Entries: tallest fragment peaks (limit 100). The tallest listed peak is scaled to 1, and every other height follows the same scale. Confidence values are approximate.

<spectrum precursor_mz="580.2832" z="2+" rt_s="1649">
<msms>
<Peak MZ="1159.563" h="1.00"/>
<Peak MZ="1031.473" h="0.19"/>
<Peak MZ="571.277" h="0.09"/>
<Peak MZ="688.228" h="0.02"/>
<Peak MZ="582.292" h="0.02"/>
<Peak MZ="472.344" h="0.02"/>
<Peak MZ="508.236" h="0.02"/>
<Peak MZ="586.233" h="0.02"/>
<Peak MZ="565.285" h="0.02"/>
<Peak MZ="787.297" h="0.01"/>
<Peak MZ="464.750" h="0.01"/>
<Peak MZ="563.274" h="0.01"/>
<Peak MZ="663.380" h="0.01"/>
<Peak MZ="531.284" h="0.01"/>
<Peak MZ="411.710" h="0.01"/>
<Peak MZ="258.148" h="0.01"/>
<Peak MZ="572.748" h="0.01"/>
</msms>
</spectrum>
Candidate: GVYSQDVILK plus a calcium ion in place of two protons (+37.947 Da), site not determined, probability 30%
Peak identities: 411.71 y7-H2O++, 472.34 y4+, 571.28 p-H2O++, 688.23 b6+, 787.30 b7+, 1159.56 p+

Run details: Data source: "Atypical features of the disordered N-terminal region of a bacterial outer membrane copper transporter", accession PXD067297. In terms of species, the sample is from Caulobacter vibrioides NA1000. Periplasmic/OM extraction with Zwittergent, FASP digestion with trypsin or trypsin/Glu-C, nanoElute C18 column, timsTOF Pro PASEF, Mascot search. The digestion used trypsin. MS/MS acquired on timsTOF Pro.